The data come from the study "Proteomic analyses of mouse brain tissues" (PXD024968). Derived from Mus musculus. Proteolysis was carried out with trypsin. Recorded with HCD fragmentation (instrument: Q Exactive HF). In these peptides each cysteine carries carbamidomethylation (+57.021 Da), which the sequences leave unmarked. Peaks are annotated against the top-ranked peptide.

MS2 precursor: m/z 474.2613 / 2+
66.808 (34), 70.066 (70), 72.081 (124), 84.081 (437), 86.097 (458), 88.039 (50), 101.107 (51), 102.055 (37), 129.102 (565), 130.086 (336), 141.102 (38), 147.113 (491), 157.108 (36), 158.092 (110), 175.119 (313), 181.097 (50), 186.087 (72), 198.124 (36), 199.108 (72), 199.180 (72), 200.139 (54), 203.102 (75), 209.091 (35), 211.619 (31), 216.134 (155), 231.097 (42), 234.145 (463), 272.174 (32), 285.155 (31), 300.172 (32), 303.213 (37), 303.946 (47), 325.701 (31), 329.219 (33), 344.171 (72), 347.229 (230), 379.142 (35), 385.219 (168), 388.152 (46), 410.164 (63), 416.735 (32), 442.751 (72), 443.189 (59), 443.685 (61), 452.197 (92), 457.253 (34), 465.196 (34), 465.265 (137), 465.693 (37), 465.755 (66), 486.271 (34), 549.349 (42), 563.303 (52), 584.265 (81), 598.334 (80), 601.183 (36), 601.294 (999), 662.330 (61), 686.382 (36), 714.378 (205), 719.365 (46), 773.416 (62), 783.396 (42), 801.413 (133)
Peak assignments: y1 +K = 147.113, y2 +S = 234.145, y3 +L = 347.229, y5 +TD = 563.303, b3 +RID = 385.219, b4 +T = 486.271, b5 +D = 601.294, b6 +L = 714.378, b7 +S = 801.413, y1-H2O = 129.102, y1-NH3 = 130.086, y2-H2O = 216.134, y3-H2O = 329.219, b5-NH3 = 584.265, b7-H2O = 783.396, a6 = 686.382, a7 = 773.416, immonium K-NH3 = 84.081, immonium L/I = 86.097, immonium D = 88.039, immonium K = 101.107
First choice: RIDTDLSK (confidence 0.99)
Molecular formula: C39H70N12O15; Theoretical neutral mass: 946.5084 Da; Cleavages seen: 5 of 7; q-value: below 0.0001; Taxon: Mus musculus; Observed mass: 946.508 Da